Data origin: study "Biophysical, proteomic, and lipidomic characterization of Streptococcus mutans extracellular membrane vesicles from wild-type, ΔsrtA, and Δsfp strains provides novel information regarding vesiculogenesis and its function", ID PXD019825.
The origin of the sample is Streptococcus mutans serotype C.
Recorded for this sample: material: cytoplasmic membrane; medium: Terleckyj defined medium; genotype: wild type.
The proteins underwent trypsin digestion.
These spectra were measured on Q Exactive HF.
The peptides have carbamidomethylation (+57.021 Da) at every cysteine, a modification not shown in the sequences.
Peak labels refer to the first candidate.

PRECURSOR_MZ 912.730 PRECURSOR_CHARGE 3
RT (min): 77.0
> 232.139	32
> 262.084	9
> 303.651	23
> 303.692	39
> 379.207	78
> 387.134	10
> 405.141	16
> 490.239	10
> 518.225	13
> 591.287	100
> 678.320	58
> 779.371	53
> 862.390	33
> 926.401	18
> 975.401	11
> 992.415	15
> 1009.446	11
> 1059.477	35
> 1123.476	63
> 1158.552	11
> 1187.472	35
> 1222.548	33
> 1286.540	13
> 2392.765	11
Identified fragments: 232.139 [y2+], 262.084 [internal NM[Oxidation]], 379.207 [y3+], 387.134 [b4-H2O+], 405.141 [b4+], 518.225 [b5+], 591.287 [y5+], 678.320 [y6+], 779.371 [y7+], 926.401 [y8+], 992.415 [b9+], 1123.476 [y10-CH4SO+], 1187.472 [y10+], 1222.548 [y11-CH4SO+], 1286.540 [y11+]
Possible peptides:
#1 MGTDISCNLGSTNVVNM[Oxidation]M[Oxidation]TSPDFGR | high, 90%
PTMs: oxidation on M17 and oxidation on M18
Theoretical neutral mass: 2735.1659 Da
Intensity explained: 75%
Cleavages seen: 11 of 24
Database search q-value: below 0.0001
Protein match: Ribonucleoside-diphosphate reductase (nrdE, A0AAX1K5T3)
Location: 403-427
Protein's organism: Streptococcus mutans
Measured neutral mass: 2735.168 Da
Order taken from the database: M1-D4, S6-L9, G10-V14, N16-M17, P21-D22, G24-R25